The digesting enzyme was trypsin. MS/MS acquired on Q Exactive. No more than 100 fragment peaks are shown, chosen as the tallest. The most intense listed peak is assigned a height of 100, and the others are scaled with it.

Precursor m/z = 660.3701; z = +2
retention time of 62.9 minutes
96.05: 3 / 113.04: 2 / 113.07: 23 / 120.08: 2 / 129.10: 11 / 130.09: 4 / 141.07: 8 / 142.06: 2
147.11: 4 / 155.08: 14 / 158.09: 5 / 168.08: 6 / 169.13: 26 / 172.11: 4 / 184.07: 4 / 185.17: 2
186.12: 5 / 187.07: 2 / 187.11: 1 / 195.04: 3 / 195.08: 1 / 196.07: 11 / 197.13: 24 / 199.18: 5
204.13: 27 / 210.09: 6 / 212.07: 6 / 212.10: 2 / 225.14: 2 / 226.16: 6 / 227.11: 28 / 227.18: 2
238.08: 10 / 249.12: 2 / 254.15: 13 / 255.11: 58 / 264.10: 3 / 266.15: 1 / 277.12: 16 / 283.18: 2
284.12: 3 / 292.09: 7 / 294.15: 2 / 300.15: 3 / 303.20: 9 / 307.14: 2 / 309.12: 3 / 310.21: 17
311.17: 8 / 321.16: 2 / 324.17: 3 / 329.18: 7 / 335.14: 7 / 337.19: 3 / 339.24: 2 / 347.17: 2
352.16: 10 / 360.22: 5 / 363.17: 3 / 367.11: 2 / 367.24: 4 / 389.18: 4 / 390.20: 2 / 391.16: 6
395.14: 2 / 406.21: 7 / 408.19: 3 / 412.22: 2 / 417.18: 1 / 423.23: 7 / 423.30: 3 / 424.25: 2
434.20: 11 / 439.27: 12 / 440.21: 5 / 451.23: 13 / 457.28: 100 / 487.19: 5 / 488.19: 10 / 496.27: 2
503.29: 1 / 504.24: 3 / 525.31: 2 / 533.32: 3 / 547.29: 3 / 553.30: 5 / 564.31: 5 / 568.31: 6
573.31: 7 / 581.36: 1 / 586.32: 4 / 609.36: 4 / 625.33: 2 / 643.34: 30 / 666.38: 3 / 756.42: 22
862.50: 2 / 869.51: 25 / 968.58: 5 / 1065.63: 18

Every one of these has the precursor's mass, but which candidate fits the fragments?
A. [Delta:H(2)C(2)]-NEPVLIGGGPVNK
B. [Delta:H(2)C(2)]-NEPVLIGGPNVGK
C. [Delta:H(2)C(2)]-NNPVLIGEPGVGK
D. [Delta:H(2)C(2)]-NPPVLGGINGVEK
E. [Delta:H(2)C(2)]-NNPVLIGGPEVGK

Answer: C
Matched b and y ions per candidate: 4 for A, 4 for B, 17 for C, 2 for D and 15 for E.

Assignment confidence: 0.85
Annotation: 147.11 is y1 | 204.13 is y2 | 303.20 is y3 | 360.22 is y4 | 457.28 is y5 | 586.32 is y6 | 643.34 is y7 | 756.42 is y8 | 869.51 is y9 | 968.58 is y10 | 1065.63 is y11 | 533.32 is y11++ | 141.07 is b1 | 255.11 is b2 | 352.16 is b3 | 451.23 is b4 | 564.31 is b5 | 129.10 is y1-H2O | 130.09 is y1-NH3 | 186.12 is y2-H2O | 187.11 is y2-NH3 | 568.31 is y6-H2O | 625.33 is y7-H2O | 238.08 is b2-NH3 | 335.14 is b3-NH3 | 434.20 is b4-NH3 | 547.29 is b5-NH3 | 113.07 is a1 | 227.11 is a2 | 324.17 is a3 | 423.23 is a4 | 155.08 is int. PG | 169.13 is int. PV-CO | 187.07 is int. GE | 197.13 is int. PV | 199.18 is int. LI-CO | 212.10 is int. NP | 227.18 is int. LI | 254.15 is int. PGV | 284.12 is int. GEP | 300.15 is int. IGE | 310.21 is int. PVL | 311.17 is int. NPV | 423.30 is int. PVLI | 609.36 is int. PVLIGE